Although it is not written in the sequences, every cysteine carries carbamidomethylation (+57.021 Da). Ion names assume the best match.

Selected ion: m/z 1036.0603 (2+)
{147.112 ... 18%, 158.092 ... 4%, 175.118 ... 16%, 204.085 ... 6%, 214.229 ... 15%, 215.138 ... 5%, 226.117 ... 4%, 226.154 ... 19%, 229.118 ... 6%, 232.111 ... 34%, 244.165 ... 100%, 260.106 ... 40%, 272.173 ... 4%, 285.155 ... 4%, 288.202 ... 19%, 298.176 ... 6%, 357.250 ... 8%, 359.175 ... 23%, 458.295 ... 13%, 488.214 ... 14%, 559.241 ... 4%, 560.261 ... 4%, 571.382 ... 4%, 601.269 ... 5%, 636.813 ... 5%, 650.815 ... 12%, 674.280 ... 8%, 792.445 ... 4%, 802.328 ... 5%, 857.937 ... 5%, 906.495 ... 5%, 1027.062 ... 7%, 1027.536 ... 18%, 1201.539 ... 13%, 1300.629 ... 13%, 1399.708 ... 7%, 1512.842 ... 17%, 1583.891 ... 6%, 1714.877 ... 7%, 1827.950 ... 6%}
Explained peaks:
147.11: y1+
215.14: internal TI
226.15: y2-H2O+
229.12: internal VE
232.11: a2+
244.17: y2+
260.11: b2+
357.25: y3+
359.18: b3+
458.30: y4+
488.21: b4+
571.38: y5+
601.27: b11++
650.82: b12++
674.28: b6+
792.45: y15++
802.33: b7+
857.94: b16++
906.50: y17++
1027.06: precursor-H2O++
1027.54: precursor-NH3++
1201.54: b11+
1300.63: b12+
1399.71: b13+
1512.84: y14+
1583.89: y15+
1714.88: b16+
1827.95: b17+
Proposed peptide: CVVEADQGDKVVVTITLPK
How sure: confident
PTMs: only the fixed ones
Precursor error: +1.4 ppm
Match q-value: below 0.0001
Protein match: Transglutaminase-like domain-containing protein (DPMN_165243, A0A9D4EVQ6)
Protein's organism: Dreissena polymorpha

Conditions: The material is from Dreissena polymorpha. Enzyme: trypsin. Analysis was carried out on Q Exactive.